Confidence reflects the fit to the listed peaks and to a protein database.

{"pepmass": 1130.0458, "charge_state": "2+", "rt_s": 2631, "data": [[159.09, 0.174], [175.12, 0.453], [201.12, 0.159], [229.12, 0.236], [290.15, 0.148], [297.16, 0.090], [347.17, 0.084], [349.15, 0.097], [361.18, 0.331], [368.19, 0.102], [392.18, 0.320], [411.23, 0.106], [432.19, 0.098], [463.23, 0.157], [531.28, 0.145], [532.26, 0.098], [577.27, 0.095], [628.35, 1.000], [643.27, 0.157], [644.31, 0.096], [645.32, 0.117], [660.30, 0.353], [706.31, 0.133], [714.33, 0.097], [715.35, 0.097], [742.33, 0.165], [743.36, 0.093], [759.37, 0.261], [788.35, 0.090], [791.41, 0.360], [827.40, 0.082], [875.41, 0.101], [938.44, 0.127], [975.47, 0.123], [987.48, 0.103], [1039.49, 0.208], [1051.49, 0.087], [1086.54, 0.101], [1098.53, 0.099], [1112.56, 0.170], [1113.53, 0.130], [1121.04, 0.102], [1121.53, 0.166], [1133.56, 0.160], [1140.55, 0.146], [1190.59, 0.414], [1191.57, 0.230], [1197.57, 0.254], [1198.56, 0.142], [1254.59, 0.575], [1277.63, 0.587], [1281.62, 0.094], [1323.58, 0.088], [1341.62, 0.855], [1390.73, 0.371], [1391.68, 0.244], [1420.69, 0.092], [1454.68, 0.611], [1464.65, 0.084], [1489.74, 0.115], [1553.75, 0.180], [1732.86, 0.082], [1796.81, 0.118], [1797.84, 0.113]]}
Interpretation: DLYANT[Formyl]VLSGGTTM[Oxidation]YPGIADR
Est. probability: 90%
PTMs: formylation on T6 and oxidation on M14
Calculated monoisotopic mass: 2258.0525 Da
Mass error: +10.9 ppm
Explained intensity: 58%
Backbone bonds with an ion: 17 of 20
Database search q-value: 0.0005
Observed mass: 2258.077 Da
Residues whose order the peaks leave open: D1-L2, P16-I18
Peak assignments: 175.12 = y1 | 201.12 = a2 | 229.12 = b2 | 290.15 = y2 | 349.15 = int. YAN | 361.18 = y3 | 392.18 = b3 | 463.23 = b4 | 577.27 = b5 | 628.35 = y6 | 706.31 = b6 | 788.35 = b7-NH3 | 791.41 = y7 | 938.44 = y8 | 987.48 = b9-H2O | 1039.49 = y9 | 1121.04 = parent-H2O 2+ | 1121.53 = parent-NH3 2+ | 1133.56 = y11-CH4SO | 1140.55 = y10 | 1190.59 = y12-CH4SO | 1197.57 = y11 | 1254.59 = y12 | 1341.62 = y13 | 1454.68 = y14 | 1553.75 = y15 | 1732.86 = y17-CH4SO

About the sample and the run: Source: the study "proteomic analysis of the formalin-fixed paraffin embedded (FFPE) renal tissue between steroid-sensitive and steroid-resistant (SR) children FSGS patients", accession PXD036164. organism=Homo sapiens. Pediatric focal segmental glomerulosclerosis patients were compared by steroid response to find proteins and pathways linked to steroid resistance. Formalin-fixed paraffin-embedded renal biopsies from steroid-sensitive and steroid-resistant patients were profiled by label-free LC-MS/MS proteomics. FFPE sections deparaffinized (xylene, ethanol series), lysed/reduced/alkylated at 99°C, trypsin digested, C18 desalted; EASY-nLC 1200 C18 75 min gradient on Q Exactive HF-X, DDA, HCD. Digest: trypsin. Precursor fragmentation: HCD.